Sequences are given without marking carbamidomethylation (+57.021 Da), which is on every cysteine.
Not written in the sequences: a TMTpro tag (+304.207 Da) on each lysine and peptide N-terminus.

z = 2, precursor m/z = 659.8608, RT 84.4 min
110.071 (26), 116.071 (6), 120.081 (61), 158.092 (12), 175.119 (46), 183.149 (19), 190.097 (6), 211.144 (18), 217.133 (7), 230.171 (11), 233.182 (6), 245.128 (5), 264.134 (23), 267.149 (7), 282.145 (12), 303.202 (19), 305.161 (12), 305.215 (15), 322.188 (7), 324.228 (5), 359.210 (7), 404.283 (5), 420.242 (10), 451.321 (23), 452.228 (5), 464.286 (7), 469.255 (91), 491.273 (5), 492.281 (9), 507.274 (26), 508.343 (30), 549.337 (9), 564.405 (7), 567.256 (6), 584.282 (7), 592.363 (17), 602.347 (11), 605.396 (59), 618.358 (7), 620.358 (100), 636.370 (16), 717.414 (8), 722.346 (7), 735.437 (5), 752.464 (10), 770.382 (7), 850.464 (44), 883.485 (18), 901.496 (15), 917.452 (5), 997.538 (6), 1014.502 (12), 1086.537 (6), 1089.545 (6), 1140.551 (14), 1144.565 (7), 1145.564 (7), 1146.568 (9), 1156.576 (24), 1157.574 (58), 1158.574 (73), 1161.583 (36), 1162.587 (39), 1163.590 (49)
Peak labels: 469.255 (y3) | 120.081 (imm F) | 175.119 (y1) | 850.464 (b5) | 636.370 (b3) | 305.215 (cleaved tag) | 305.161 (y2-NH3) | 158.092 (y1-NH3) | 549.337 (b2) | 584.282 (y4) | 618.358 (b3-H2O) | 770.382 (y6) | 322.188 (y2) | 997.538 (b6) | 567.256 (y4-NH3) | 917.452 (y7) | 452.228 (y3-NH3) | 735.437 (b4)
Proposed peptide: PFSVDFFR
Est. probability: 0.99
PTMs: only the fixed ones
Theoretical neutral mass: 1317.7042 Da
Cleavages seen: 7 of 7
Protein: U3 small nucleolar RNA-associated protein 6 homolog (UTP6, Q9NYH9)
Residues whose order the peaks leave open: none

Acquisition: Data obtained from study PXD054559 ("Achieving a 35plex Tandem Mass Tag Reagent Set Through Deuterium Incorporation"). Sampled organism(s): Homo sapiens. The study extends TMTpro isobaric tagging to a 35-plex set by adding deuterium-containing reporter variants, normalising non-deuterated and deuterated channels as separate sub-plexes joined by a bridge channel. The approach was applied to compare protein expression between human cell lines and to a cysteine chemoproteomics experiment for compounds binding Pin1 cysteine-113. Proteins were cut into peptides with trypsin. Ions fragmented via HCD.